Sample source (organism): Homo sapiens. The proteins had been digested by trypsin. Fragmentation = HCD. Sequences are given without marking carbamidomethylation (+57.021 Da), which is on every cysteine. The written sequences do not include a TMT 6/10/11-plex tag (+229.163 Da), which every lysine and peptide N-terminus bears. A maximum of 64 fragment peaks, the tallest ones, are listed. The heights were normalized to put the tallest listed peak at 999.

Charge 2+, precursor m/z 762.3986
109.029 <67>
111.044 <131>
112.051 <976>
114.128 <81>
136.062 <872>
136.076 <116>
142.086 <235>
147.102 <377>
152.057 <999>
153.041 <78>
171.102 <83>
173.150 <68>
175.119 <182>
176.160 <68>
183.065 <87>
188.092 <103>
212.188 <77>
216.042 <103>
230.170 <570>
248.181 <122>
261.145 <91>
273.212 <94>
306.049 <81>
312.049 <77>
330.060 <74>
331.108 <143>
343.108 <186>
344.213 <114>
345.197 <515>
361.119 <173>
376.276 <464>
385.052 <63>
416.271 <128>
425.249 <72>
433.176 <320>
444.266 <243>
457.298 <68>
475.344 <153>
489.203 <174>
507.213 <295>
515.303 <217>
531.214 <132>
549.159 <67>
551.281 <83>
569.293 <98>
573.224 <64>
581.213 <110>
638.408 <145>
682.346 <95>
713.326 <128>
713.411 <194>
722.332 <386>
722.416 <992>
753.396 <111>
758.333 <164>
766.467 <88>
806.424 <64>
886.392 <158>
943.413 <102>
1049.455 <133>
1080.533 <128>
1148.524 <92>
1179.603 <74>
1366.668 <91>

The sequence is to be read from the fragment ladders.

The precursor appears at m/z 762.3986 with charge 2+; its neutral mass is 1522.783 Da.

With water plus a proton (19.018) as the starting point, the y ladder from the C-terminus reads:
y1 376.276: +357.258 = K(+229.16)
y2 475.344: +99.068 = V
y3 638.408: +163.064 = Y
y4 766.467: +128.059 = Q
y ion 1080.533: +314.066 = unidentified residues
y ion 1179.603: +99.070 = V
Delta (MH+ - last y): 344.19 = D with the terminal +229.16

Series: b; read from: N-terminus; start: a proton (1.007):
b1 345.197: +344.190 = D with the terminal +229.16
b2 444.266: +99.069 = V
b3 515.303: +71.037 = A
b4 758.333: +243.030 = Y(+79.97)
b5 886.392: +128.059 = Q
b6 1049.455: +163.063 = Y
b7 1148.524: +99.069 = V
Spacing between the final b ion and MH+ minus water: 357.26 = K(+229.16)

The match is DVAY[Phospho]QYVK (calculated mass 1522.784 Da).

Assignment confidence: 99%
Annotation:
mz,ion
376.276,y1
475.344,y2
638.408,y3
766.467,y4
1080.533,y6
1179.603,y7
345.197,b1
444.266,b2
515.303,b3
758.333,b4
886.392,b5
1049.455,b6
1148.524,b7
416.271,a2
713.411,p-H3PO4++
753.396,p-H2O++
136.076,Imm-Y
216.042,Imm-Y(ph)
230.170,whole tag